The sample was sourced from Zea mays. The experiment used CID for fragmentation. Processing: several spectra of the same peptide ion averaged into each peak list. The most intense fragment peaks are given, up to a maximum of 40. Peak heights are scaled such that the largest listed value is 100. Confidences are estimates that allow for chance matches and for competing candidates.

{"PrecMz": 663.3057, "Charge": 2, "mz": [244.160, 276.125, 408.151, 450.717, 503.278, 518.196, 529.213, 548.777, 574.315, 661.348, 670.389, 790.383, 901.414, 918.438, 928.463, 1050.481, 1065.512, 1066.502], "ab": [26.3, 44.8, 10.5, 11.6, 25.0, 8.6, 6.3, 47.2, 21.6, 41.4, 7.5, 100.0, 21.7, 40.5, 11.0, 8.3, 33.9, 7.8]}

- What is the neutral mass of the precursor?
  The neutral mass is 1324.597 Da, from (m/z − 1.00728) × 2.

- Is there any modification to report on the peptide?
  Nope.

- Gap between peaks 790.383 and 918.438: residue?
  A gap of 128.055 fits glutamine (Q), residue mass 128.059.

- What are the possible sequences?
  1. EMFQESASTAPK | 0.99

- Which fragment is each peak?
  790.383 y8; 661.348 y7; 918.438 y9; 1065.512 y10; 244.160 y2; 503.278 y5; 901.414 y9-NH3; 574.315 y6; 450.717 y9-H2O²⁺; 408.151 b3; 518.196 b4-H2O; 1066.502 y10 iso1

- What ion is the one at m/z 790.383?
  At m/z 790.383: y8, corresponding to the last 8 residues (ESASTAPK), charge 1+.

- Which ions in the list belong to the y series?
  y2, y5, y6, y7, y8, y9 and y10.

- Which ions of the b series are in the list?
  b3.

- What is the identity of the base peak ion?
  Peak m/z 790.383 -> y8: the last 8 residues (ESASTAPK), charge 1+.